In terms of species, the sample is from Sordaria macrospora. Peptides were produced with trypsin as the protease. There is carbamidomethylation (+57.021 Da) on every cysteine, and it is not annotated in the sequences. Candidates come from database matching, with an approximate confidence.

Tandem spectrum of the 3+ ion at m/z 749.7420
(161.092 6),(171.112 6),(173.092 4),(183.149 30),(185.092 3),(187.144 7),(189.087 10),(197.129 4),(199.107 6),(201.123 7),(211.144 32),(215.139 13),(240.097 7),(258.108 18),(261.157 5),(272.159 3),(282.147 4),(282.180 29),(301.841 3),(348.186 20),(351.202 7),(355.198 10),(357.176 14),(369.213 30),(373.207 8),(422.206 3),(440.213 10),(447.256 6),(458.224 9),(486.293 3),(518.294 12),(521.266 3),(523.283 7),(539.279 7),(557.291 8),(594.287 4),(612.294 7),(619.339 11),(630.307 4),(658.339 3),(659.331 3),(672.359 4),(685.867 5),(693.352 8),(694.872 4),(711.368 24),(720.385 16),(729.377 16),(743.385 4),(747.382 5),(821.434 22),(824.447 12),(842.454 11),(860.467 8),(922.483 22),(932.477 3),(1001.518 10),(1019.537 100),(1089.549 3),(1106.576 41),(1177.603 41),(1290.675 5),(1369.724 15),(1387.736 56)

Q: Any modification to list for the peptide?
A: None to report.

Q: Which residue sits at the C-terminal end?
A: K, that is, lysine.

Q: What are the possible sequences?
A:
* TSSVTVTAIPLASPTTTTAVSNK (prob. 99%)

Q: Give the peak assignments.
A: 161.092 is a2, 171.112 is internal AV, 173.092 is internal TA, 183.149 is internal IP-CO, 185.092 is internal SP, 189.087 is b2, 199.107 is internal PT, 201.123 is internal VT, 211.144 is internal IP, 258.108 is b3-H2O, 261.157 is y2, 272.159 is internal VTA, 282.180 is internal AIP, 348.186 is y3, 357.176 is b4-H2O, 369.213 is internal PLAS, 373.207 is internal TVTA, 447.256 is y4, 458.224 is b5-H2O, 518.294 is y5, 557.291 is b6-H2O, 619.339 is y6, 658.339 is b7-H2O, 685.867 is y14-NH3(2+), 720.385 is y7, 729.377 is b8-H2O, 747.382 is b8, 821.434 is y8, 842.454 is b9-H2O, 860.467 is b9, 922.483 is y9, 1001.518 is y10-H2O, 1019.537 is y10, 1089.549 is y11-NH3, 1106.576 is y11, 1177.603 is y12, 1290.675 is y13, 1369.724 is y14-H2O, 1387.736 is y14

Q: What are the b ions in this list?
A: b2, b8 and b9.

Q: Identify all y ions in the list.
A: y2, y3, y4, y5, y6, y7, y8, y9, y10, y11, y12, y13 and y14.

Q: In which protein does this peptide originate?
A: Heterokaryon incompatibility domain-containing protein (SMACR_08522, A0A8S8ZHQ2), residues 19 to 41.